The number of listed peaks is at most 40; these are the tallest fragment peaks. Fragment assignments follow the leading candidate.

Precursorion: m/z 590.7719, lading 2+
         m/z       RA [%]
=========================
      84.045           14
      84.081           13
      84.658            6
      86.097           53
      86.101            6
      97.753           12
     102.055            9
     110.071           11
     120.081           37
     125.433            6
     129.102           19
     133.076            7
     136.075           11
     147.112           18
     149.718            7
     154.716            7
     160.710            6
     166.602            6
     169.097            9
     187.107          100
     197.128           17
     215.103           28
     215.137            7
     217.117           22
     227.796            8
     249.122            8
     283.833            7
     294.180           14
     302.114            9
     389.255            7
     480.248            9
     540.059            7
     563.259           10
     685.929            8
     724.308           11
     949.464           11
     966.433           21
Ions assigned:
y1 147.112
y2 294.180
y4 480.248
y6 724.308
y8 966.433
b2 215.103
y1-H2O 129.102
a2 187.107
imm(E-H2O) 84.045
imm(K-NH3) 84.081
imm(L/I) 86.097
imm(E) 102.055
imm(F) 120.081
Sequence: DVEIEDDAFK, probability 99%
Elemental formula: C51H77N11O21; Monoisotopic mass: 1179.5295 Da; Share of listed intensity explained: 62%; Bond coverage: 5 of 9; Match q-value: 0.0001; Protein match: Signal recognition particle protein (ffh, A0A1M5KVF0); Residues: 361-370

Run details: Biological source: Flavobacterium johnsoniae. The sample: strain: CJ1827 (streptomycin-resistant derivative of ATCC 17061); material: cell lysate; medium: Casitone Yeast Extract (CYE); extract: anti-GFP co-immunoprecipitation after DSSO cross-linking. Proteolysis: trypsin. MS instrument: Q Exactive Plus. These are deconvoluted peaks, so an ion of higher charge, the precursor included, can appear at its 1+ m/z.